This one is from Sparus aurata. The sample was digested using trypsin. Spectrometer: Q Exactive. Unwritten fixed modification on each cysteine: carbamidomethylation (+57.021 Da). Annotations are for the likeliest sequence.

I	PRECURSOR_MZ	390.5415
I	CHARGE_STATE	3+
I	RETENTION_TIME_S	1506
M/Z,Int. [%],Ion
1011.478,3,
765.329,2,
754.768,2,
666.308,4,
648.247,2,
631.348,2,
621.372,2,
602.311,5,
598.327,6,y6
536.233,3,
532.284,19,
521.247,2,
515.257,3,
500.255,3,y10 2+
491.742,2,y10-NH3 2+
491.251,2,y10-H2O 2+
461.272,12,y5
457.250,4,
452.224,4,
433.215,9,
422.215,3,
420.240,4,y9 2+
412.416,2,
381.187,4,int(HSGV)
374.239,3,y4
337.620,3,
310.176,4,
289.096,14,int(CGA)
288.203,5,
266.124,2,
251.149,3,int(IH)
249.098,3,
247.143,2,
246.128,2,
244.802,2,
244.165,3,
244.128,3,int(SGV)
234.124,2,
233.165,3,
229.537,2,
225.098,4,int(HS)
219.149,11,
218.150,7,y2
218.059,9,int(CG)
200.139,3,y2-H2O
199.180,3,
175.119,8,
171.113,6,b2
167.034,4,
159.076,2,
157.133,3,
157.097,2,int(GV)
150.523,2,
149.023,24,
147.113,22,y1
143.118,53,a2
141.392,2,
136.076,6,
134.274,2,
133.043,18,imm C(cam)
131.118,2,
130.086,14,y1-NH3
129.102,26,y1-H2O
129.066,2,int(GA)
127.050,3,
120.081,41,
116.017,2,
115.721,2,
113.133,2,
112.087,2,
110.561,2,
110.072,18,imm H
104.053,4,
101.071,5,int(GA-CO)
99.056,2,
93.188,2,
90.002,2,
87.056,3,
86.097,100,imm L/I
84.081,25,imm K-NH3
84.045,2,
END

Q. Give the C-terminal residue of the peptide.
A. K, lysine.

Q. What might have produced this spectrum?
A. GLCGAIHSGVAK (confidence 0.99)

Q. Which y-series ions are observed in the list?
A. y1, y2, y4, y5, y6, y9 and y10.